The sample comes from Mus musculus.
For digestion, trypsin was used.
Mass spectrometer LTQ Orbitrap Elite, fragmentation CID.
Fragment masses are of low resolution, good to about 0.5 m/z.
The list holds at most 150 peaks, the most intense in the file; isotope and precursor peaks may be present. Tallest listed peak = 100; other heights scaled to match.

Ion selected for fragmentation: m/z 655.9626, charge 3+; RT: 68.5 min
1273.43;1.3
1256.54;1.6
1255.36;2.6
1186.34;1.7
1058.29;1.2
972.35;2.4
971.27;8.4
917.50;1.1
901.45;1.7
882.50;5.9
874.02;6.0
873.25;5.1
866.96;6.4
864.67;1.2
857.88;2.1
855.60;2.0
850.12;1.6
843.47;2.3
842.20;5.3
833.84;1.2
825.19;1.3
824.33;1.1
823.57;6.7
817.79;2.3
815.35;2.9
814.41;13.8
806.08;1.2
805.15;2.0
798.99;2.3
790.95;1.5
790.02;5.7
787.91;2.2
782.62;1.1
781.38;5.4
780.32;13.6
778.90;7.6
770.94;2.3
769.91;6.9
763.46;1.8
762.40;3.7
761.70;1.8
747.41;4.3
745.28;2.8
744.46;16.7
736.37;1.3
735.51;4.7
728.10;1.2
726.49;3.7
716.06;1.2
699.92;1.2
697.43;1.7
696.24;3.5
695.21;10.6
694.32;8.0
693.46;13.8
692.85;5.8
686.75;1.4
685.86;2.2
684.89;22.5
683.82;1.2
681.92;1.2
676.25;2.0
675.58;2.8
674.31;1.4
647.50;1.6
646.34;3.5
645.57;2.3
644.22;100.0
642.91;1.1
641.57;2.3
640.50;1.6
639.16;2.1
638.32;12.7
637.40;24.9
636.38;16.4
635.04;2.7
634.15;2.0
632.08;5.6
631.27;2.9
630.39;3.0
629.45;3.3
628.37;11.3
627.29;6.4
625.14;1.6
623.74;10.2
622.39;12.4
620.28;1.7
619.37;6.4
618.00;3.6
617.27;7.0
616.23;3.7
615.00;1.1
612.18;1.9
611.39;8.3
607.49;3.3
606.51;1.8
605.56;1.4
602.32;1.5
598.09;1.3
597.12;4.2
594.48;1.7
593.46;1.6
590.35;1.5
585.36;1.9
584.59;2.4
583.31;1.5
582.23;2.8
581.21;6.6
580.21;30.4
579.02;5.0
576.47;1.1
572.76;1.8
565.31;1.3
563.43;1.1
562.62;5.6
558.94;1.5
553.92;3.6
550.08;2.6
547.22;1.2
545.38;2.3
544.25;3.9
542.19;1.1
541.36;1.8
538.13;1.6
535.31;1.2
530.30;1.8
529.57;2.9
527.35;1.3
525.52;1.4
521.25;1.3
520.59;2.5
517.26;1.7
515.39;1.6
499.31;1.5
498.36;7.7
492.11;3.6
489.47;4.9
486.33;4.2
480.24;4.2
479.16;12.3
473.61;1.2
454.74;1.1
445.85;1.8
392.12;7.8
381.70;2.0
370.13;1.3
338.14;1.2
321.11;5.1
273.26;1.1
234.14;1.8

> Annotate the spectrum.
y3 +SSK = 321.11, y4 +A = 392.12, y5 +S = 479.16, y6 +T = 580.21, y8 +SL = 780.32, y10 2+ +SQ = 498.36, y12 2+ +FE = 636.38, y13 2+ +L = 692.85, y15 2+ +PD = 798.99, y16 2+ +S(ph) = 882.50, b6 = 695.21, b7 +F = 842.20, b8 +E = 971.27, b11 2+ +SQS = 637.40, b13 2+ +LT = 744.46, b6-H3PO4 = 597.12, b11-H2O 2+ = 628.37, b12-H2O 2+ = 684.89, b15-H2O 2+ = 814.41, b16-H3PO4 2+ = 817.79, prec-H3PO4 3+ = 623.74, y5 13C = 480.24, y6 13C = 581.21, b6-H3PO4 13C = 598.09, b6 13C = 696.24, y8 13C = 781.38, b8 13C = 972.35

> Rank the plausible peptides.
  TTS(ph)PDLFESQSLTSASSK	probable
  T(ph)TSPDLFESQSLTSASSK	unlikely

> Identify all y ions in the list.
y3, y4, y5, y6, y8, y10, y12, y13, y15 and y16.

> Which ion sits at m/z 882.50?
m/z 882.50 is labelled y16 2+, which refers to the last 16 residues (SPDLFESQSLTSASSK), charge 2+.

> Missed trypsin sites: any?
There are none.

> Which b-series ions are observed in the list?
b6, b7, b8, b11 and b13.